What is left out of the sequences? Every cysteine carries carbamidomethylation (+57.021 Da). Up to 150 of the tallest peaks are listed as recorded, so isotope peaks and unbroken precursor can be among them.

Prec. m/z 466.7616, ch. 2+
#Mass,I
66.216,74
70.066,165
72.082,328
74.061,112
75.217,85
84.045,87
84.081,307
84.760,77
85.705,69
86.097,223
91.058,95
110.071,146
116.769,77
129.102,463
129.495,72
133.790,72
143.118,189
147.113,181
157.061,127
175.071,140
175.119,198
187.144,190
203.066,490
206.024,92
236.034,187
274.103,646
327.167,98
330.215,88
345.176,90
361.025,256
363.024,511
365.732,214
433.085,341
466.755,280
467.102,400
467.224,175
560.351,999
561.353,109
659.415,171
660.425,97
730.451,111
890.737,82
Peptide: SDAVGSIKR - 0.99
Modifications: none; Molecular formula: C38H69N13O14; Calculated mass: 931.5087 Da; Mass error: -0.1 ppm; Matched intensity: 45%; Bonds covered: 4 of 8; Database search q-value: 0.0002; Precursor neutral mass: 931.509 Da
Fragment annotation: 72.082 immonium V, 84.081 immonium K-17, 86.097 immonium L/I, 175.071 a2, 175.119 y1, 203.066 b2, 274.103 b3, 330.215 y6(2+), 365.732 y7(2+), 560.351 y5, 561.353 y5 iso1, 659.415 y6, 730.451 y7

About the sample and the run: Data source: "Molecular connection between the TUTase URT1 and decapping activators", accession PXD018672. In terms of species, the sample is from Arabidopsis thaliana. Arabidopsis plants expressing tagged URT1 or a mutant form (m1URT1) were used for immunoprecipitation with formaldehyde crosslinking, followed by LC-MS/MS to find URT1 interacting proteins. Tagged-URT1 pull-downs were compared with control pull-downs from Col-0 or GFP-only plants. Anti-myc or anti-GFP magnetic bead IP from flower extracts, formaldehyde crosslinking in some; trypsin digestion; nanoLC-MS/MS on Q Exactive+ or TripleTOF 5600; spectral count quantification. Enzyme used for proteolysis: trypsin.